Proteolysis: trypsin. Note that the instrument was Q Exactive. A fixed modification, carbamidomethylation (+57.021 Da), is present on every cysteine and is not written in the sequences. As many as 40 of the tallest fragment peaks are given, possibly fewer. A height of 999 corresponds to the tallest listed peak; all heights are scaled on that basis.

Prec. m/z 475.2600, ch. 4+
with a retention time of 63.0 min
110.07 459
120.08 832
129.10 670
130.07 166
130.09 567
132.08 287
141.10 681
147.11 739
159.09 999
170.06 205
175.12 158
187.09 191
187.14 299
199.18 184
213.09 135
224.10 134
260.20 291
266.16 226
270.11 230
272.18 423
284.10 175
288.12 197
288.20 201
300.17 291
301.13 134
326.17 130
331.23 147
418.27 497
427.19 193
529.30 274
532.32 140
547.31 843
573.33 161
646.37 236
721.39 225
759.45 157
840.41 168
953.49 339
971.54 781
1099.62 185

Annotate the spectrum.
y1	147.11
y2	260.20
y3	331.23
y4	418.27
y5	547.31
y6	646.37
y7	759.45
y9	971.54
y10	1099.62
b2	300.17
y1-H2O	129.10
y1-NH3	130.09
y5-H2O	529.30
a2	272.18
int. PD	213.09
int. HK	266.16
int. ESA-H2O	270.11
int. ESA	288.12
int. WN	301.13
int. PDL	326.17
imm(H)	110.07
imm(F)	120.08
imm(W)	159.09

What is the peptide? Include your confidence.
LWNTFHKPDLVESAIK
Probability correct: 99%
Close rivals: none

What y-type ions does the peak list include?
y1, y2, y3, y4, y5, y6, y7, y9 and y10.

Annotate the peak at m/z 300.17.
At m/z 300.17 the ion is b2, which denotes the first 2 residues (LW), charge 1+.